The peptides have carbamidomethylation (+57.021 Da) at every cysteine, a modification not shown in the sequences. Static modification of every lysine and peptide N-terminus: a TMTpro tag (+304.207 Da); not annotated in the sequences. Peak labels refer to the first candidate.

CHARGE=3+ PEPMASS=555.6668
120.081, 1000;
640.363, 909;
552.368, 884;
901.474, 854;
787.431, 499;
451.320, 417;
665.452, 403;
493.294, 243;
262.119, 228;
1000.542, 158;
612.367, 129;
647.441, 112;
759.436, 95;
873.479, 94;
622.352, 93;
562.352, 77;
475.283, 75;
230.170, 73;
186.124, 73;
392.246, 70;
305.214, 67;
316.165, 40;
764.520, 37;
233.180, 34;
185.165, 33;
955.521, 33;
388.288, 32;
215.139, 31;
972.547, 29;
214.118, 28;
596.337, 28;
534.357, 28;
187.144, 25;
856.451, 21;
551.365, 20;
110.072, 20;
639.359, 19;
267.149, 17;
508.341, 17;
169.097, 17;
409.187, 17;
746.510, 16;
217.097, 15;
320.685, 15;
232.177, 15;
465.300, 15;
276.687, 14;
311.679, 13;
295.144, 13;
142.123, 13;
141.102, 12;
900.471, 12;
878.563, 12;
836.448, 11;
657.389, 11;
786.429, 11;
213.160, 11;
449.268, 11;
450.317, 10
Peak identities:
y1: 451.320
y2: 552.368
y2++: 276.687
y3: 665.452
y4: 764.520
y5: 878.563
b1: 392.246
b2: 493.294
b3: 640.363
b4: 787.431
b5: 901.474
b6: 1000.542
y2-H2O: 534.357
y3-H2O: 647.441
y4-H2O: 746.510
b2-H2O: 475.283
b3-H2O: 622.352
a2: 465.300
a3: 612.367
a4: 759.436
a5: 873.479
a6: 972.547
int(VL-CO): 185.165
int(NV-CO): 186.124
int(LT-CO): 187.144
int(VL): 213.160
int(NV): 214.118
int(LT): 215.139
int(FN): 262.119
int(FF-CO): 267.149
int(FF): 295.144
int(FFN): 409.187
imm F: 120.081
tag ion: 305.214
Putative IDs:
1. STFFNVLTK | 0.99
Error: -0.5 ppm; Share of listed intensity explained: 92%; Cleavages seen: 8 of 8; Protein: Obg-like ATPase 1 (OLA1, A0A9F2QYY7); Taxon: Python bivittatus

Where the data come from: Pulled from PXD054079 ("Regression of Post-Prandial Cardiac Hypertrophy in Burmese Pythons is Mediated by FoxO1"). In terms of species, the sample is from Python bivittatus. Recorded for this sample: material: heart ventricle tissue; mixed: pooled feeding timepoints (TMT multiplex). For digestion, trypsin was used. Instrument of acquisition: Q Exactive HF-X. Charge deconvolution was applied to those fragments whose charge was readable.